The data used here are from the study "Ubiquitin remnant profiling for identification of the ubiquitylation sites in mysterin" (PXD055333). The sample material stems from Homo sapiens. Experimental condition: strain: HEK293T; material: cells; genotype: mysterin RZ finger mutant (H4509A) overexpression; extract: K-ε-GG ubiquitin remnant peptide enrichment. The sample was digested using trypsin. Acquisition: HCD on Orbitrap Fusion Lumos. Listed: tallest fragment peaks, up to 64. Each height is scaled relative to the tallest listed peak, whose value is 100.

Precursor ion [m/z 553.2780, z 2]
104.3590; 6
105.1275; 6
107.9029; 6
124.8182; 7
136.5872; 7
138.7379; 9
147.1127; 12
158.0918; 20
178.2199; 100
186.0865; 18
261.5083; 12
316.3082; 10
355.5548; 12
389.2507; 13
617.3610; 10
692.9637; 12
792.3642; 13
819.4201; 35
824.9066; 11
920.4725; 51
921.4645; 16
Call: NATSDDIK[+114.0429]K
Reliability: 98%
Elemental formula: C44H76N14O19; Calculated monoisotopic mass: 1104.5411 Da; Precursor mass error: +0.3 ppm; Backbone bonds with an ion: 5 of 8; From protein: DnaJ homolog subfamily C member 5 (DNAJC5, Q9H3Z4); Taxon: Homo sapiens; Order taken from the database: N1-A2, S4-D5, D6-I7
Fragment matches:
y1 147.1127
a2 158.0918
b2 186.0865
y2 389.2507
y4 617.3610
y6 819.4201
y7 920.4725